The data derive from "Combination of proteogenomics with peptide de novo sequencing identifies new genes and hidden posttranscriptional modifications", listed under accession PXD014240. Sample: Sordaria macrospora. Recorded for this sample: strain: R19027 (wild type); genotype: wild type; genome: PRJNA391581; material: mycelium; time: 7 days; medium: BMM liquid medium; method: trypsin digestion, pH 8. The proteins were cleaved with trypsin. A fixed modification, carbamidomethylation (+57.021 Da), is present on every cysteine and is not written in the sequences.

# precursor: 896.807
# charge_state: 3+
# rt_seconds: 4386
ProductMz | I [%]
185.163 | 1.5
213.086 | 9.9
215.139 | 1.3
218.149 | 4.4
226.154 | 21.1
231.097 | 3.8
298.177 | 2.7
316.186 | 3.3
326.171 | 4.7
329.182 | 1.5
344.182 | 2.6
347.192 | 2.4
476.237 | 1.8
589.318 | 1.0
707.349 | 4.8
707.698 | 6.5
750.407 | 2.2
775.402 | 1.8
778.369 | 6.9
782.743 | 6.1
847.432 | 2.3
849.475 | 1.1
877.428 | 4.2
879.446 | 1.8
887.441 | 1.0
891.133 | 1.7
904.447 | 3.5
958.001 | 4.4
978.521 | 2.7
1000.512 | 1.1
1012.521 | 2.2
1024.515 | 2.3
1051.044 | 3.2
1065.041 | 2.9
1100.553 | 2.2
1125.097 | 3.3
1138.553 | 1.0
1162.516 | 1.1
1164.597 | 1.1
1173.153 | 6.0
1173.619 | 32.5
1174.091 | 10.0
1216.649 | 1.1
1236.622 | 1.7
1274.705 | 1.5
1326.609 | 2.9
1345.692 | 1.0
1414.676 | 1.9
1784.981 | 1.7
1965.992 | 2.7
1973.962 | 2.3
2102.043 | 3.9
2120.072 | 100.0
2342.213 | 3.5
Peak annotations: 2120.07 y20, 226.15 int PK, 213.09 b2-H2O, 326.17 b3-H2O, 218.15 y2, 2102.04 y20-H2O, 231.10 b2, 2342.21 b22, 904.45 y7, 316.19 a3, 1965.99 y18, 344.18 b3, 347.19 y3, 750.41 b15++, 1414.68 y13, 476.24 y4, 775.40 y6, 1784.98 b18, 891.13 parent-NH3+++, 329.18 y3-H2O, 1274.71 b12, 215.14 int TI, 1164.60 y22-NH3++, 589.32 y5
Call: [Acetyl]-STIPKPGPANLRPGAGLDEWLEEAK - 99%
Theoretical neutral mass: 2687.3919 Da | Bond coverage: 12 of 24 | Source protein: Serine/threonine-protein phosphatase (SMACR_08534, A0A8S8ZI02) | Location: 2-26